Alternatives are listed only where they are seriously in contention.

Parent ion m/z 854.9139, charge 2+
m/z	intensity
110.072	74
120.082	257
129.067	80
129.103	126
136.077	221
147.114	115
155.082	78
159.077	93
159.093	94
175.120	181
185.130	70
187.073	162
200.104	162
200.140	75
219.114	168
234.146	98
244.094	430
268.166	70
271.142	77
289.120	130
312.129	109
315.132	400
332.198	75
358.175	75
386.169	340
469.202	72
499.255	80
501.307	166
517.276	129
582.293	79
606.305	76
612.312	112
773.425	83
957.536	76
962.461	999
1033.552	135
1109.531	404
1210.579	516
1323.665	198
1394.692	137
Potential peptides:
  DAGAALTFPMQC[Carbamidomethyl]SALR [very strong]
Mods: carbamidomethylation on C12 | Formula: C72H117N21O23S2 | Monoisotopic mass: 1707.8073 Da | Precursor mass error: +3.5 ppm | Source protein: Eukaryotic translation initiation factor 5A (ANB1, O94083) | Protein positions: 12-27 | Species: Candida albicans
Explained peaks: 120.08 is imm(F) | 129.07 is int. AG | 159.08 is a2 | 175.12 is y1 | 185.13 is int. AL | 187.07 is b2 | 200.10 is int. AGA | 244.09 is b3 | 271.14 is int. AGAA | 315.13 is b4 | 358.18 is a5 | 386.17 is b5 | 499.26 is b6 | 582.29 is b7-H2O | 606.31 is y5 | 962.46 is y8 | 1109.53 is y9 | 1210.58 is y10 | 1323.67 is y11 | 1394.69 is y12

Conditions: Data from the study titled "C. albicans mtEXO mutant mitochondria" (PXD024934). The specimen is from Candida albicans. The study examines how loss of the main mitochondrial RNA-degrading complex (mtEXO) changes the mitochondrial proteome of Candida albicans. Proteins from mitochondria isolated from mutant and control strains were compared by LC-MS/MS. Digestion enzyme: trypsin. Fragmentation by HCD; spectra measured on LTQ Orbitrap Elite.